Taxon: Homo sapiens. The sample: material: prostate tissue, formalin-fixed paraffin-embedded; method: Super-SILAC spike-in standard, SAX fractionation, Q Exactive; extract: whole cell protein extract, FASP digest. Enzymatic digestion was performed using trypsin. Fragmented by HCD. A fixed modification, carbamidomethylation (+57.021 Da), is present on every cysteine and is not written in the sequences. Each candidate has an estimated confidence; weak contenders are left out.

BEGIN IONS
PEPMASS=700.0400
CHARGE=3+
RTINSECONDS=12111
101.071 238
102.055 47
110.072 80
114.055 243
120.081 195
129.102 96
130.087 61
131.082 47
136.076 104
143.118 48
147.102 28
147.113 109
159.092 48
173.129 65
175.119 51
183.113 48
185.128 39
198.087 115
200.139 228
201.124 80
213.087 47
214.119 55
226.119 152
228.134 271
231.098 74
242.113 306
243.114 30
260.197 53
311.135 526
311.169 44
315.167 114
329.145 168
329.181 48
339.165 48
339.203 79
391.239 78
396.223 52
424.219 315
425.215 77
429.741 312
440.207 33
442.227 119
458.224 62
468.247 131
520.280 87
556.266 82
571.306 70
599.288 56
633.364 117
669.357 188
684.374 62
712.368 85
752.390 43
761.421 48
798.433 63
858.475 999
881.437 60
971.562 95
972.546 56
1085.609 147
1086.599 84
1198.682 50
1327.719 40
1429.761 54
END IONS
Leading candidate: [Carbamyl]-AQSINITELNLPQLEMLK (prob. 90%)
From protein: Prefoldin subunit 5 (PFDN5, Q99471) | Location: 2-19 | Protein's organism: Homo sapiens | Observed mass: 2097.098 Da
Ions assigned:
147.11  y1+
260.20  y2+
391.24  y3+
520.28  y4+
633.36  y5+
761.42  y6+
858.48  y7+
429.74  y7++
971.56  y8+
1085.61  y9+
1198.68  y10+
1327.72  y11+
129.10  y1-H2O+
130.09  y1-NH3+
425.22  b4-H2O+
311.17  int. QSI-H2O
315.17  int. SIN
329.18  int. QSI
339.20  int. LPQ
458.22  int. NITE
468.25  int. PQLE
599.29  int. PQLEM
712.37  int. PQLEML
101.07  Q immonium
102.06  E immonium